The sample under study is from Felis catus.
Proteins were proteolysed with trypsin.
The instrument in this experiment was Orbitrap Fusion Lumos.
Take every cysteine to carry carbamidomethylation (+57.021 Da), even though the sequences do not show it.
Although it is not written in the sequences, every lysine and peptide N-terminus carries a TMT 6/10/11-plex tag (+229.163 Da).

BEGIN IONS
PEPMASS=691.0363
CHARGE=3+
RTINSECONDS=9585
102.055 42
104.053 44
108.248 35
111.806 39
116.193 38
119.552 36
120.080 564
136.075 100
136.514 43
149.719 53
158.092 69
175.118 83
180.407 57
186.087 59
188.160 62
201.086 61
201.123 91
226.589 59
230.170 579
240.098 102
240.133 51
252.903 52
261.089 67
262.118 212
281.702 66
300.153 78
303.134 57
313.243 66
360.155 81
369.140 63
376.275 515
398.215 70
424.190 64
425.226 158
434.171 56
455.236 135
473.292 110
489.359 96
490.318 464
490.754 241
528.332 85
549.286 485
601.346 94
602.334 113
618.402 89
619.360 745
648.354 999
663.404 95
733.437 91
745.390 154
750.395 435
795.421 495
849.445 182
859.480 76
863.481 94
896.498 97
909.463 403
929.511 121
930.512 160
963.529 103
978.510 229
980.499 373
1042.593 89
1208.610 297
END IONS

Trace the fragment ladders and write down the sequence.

The precursor sits at m/z 691.0363 with charge 3+, so the neutral mass is 2070.087 Da.

y ions: C-terminus first, starting mass water plus a proton (19.018):
y1 376.275: +357.257 = K(+229.16)
y2 490.318: +114.043 = N
y3 619.360: +129.042 = E
y4 750.395: +131.035 = M
y5 863.481: +113.086 = L/I
y6 978.510: +115.029 = D
The last y ion falls 1092.58 short of MH+, which corresponds to residues not identified by this step

Stepping through the b ions from the N-terminus, beginning from a proton (1.007):
b? 549.286: +548.279 = residues not identified by this step
b? 648.354: +99.068 = V
b? 795.421: +147.067 = F
b? 909.463: +114.042 = N
b? 980.499: +71.036 = A
b? 1208.610: +228.111 = possibly D + L/I, or E + V, or M + P (order not shown)

Given the precursor mass, the b ion at 980.499 and the y ion at 978.510 break bonds that are 113.09 apart: L/I

Together the steps give <548.279>VFNALDLMENK, with each open stretch written as its mass. L = Leu or Ile.

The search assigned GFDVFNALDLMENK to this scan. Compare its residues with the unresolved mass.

548.279: (tmt)-GFD, 548.280 by calculation
The whole peptide comes to 2070.086 Da, against 2070.087 measured.

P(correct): 99%
Fragment matches:
- 102.055: immonium E
- 104.053: immonium M
- 120.080: immonium F
- 158.092: internal NA-CO
- 186.087: internal NA
- 230.170: cleaved tag
- 261.089: internal ME
- 262.118: internal FN
- 300.153: internal ALD
- 360.155: internal DLM
- 376.275: y1+
- 473.292: y2-NH3+
- 490.318: y2+
- 549.286: b3+
- 601.346: y3-H2O+
- 602.334: y3-NH3+
- 619.360: y3+
- 648.354: b4+
- 750.395: y4+
- 795.421: b5+
- 863.481: y5+
- 909.463: b6+
- 978.510: y6+
- 980.499: b7+
- 1208.610: b9+